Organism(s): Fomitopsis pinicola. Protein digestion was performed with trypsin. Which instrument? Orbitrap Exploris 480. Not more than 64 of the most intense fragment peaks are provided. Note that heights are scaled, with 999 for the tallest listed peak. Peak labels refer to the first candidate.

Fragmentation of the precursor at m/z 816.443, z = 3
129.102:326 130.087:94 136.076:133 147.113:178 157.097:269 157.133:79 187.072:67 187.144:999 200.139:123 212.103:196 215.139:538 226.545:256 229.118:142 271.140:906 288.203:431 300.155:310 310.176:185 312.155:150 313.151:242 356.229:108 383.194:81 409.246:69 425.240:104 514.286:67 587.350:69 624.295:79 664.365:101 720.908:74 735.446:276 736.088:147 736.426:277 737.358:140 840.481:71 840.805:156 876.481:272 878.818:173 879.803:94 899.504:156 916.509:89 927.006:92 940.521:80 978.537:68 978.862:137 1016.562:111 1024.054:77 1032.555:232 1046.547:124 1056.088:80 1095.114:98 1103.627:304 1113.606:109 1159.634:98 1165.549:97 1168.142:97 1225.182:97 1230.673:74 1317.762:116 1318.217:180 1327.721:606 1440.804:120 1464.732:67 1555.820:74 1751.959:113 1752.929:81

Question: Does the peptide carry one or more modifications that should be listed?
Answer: Nope.

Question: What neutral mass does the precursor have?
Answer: 2446.307 Da, the result of (m/z minus 1.00728) times 3.

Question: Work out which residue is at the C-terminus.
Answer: Arginine, R.

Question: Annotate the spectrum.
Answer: 129.10: a2, 157.10: b2, 271.14: b3, 288.20: y2, 300.16: int. DIA, 312.16: int. PVD, 313.15: int. PNT, 425.24: int. PVDL, 587.35: y5, 624.30: int. PNTPVD, 664.37: y12 2+, 720.91: y13 2+, 876.48: y16 2+, 927.01: y17 2+, 1032.56: y19 2+, 1046.55: y9, 1159.63: y10, 1230.67: y11, 1327.72: y12, 1440.80: y13, 1555.82: y14, 1751.96: y16

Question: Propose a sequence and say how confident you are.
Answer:
  GVNLPNTPVDLPALSEKDIADLR [99%]

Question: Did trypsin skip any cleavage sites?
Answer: 1, C-terminal to K17.

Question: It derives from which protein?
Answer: Pyruvate kinase (FOMPIDRAFT_87594, S8EID1, Fomitopsis schrenkii), residues 202 to 224.

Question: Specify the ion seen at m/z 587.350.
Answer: m/z 587.350 = y5; the last 5 residues (IADLR), charge 1+.